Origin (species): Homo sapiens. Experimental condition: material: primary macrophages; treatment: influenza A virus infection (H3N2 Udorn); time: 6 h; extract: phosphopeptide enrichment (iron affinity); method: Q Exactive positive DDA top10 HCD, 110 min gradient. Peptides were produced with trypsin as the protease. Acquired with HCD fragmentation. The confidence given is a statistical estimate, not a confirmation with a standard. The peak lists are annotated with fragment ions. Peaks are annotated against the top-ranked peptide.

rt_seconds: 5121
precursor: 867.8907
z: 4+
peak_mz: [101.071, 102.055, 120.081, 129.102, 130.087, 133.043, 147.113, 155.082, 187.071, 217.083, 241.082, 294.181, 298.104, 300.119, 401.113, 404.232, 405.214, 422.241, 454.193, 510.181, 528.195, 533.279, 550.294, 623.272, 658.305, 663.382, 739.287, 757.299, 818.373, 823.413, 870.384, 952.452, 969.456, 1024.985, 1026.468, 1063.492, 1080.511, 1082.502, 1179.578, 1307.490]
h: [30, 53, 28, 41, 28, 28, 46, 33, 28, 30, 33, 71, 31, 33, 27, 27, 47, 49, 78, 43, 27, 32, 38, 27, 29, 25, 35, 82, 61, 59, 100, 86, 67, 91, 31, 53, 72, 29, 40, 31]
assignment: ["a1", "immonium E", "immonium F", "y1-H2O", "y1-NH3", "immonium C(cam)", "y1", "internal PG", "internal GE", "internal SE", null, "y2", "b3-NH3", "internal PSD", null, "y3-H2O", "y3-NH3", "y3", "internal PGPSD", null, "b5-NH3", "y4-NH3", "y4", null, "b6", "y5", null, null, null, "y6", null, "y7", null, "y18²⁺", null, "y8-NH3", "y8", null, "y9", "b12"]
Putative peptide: QGEETLSC[Carbamidomethyl]SEEGLPGPSDSSELVQEC[Carbamidomethyl]LQQFK
Confidence: 90%
Modified residues: carbamidomethylation on C8 and carbamidomethylation on C26; Elemental formula: C143H226N38O58S2; Backbone bonds with an ion: 12 of 30; Species: Homo sapiens; Neutral mass: 3467.534 Da